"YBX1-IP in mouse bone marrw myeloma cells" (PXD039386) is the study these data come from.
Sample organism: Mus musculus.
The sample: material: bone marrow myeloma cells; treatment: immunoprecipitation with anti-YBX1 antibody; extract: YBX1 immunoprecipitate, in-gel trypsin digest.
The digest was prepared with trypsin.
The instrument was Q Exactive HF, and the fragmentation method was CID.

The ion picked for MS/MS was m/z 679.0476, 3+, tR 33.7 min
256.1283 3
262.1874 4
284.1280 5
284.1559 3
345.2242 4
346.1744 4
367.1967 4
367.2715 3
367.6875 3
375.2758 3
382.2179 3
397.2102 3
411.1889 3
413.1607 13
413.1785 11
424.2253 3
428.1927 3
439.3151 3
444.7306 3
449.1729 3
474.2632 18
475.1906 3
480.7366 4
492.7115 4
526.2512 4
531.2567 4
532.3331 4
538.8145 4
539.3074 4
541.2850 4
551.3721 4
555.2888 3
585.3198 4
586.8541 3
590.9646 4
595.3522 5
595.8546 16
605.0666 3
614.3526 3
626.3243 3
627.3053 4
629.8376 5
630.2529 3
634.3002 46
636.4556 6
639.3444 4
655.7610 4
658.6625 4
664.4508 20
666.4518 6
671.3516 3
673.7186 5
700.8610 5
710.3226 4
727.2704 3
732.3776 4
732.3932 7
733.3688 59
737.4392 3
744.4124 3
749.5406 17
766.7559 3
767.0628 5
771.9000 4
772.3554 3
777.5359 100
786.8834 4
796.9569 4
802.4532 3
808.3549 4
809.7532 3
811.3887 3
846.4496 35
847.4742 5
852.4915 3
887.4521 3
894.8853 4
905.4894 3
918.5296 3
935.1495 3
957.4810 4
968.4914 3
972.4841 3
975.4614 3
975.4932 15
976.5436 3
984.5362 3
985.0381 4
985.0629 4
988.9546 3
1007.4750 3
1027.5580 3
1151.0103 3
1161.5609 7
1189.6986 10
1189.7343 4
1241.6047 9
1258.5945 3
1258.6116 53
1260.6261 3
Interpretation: ILRPALLPGEEIVC[Carbamidomethyl]EGLR
Probability correct: 99%
Chemical formula: C90H155N25O26S
Mass error: -4.2 ppm
Intensity explained: 56%
Bond coverage: 10 of 17
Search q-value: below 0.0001
From protein: Myotubularin-related protein 13 (Sbf2, E9PXF8)
Species: Mus musculus
Precursor neutral mass: 2034.121 Da
Stretches of unproven order: I1-A5, G9-E10, G16-R18
Matched peaks: 345.2242 is y3, 474.2632 is y4, 634.3002 is y5, 733.3688 is y6, 846.4496 is y7, 975.4932 is y8, 1161.5609 is y10, 1258.6116 is y11, 551.3721 is b5, 664.4508 is b6, 777.5359 is b7, 1189.6986 is b11, 595.3522 is b11 2+, 957.4810 is y8-H2O, 636.4556 is a6, 749.5406 is a7, 397.2102 is int(LPGE), 526.2512 is int(PGEEI)